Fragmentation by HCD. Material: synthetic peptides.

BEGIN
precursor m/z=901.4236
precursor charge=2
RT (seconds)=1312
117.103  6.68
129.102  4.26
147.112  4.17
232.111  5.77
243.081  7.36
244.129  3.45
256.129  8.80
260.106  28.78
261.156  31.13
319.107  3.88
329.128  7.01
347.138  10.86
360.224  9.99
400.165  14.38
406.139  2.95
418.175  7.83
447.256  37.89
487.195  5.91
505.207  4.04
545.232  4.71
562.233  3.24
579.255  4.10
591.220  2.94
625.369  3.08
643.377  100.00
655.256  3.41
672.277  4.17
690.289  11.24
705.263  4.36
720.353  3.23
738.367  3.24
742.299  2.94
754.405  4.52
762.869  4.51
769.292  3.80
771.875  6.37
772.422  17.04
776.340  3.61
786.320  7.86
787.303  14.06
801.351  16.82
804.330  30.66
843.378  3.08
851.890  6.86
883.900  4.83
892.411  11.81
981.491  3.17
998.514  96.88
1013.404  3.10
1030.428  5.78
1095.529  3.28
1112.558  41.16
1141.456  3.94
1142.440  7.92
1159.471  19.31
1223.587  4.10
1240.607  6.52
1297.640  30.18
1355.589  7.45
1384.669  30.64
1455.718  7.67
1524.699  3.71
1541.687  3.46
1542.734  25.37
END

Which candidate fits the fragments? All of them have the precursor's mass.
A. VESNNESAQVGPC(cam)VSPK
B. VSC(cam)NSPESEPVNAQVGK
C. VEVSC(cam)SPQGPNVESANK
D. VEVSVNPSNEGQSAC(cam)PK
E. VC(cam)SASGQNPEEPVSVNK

VC(cam)SASGQNPEEPVSVNK (E). Ion matches (b and y): 2 for A, 4 for B, 4 for C, 2 for D and 26 for E.

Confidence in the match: 99%
Fragment assignments: y1 = 147.11, y2 = 261.16, y3 = 360.22, y4 = 447.26, y6 = 643.38, y7 = 772.42, y9 = 998.51, y10 = 1112.56, y11 = 1240.61, y12 = 1297.64, y13 = 1384.67, y14 = 1455.72, y15 = 1542.73, y15(2+) = 771.88, y16(2+) = 851.89, b2 = 260.11, b3 = 347.14, b4 = 418.18, b5 = 505.21, b6 = 562.23, b7 = 690.29, b8 = 804.33, b10 = 1030.43, b11 = 1159.47, b13 = 1355.59, b15 = 1541.69, y1-18 = 129.10, y2-17 = 244.13, y6-18 = 625.37, y7-18 = 754.41, y9-17 = 981.49, y10-17 = 1095.53, y11-17 = 1223.59, y15-18(2+) = 762.87, y16-17(2+) = 843.38, b3-18 = 329.13, b4-18 = 400.17, b5-18 = 487.20, b7-18 = 672.28, b8-18 = 786.32, b8-17 = 787.30, b10-17 = 1013.40, b11-18 = 1141.46, b11-17 = 1142.44, a2 = 232.11, a8 = 776.34, p-18(2+) = 892.41, int C(cam)SA = 319.11, int C(cam)SAS = 406.14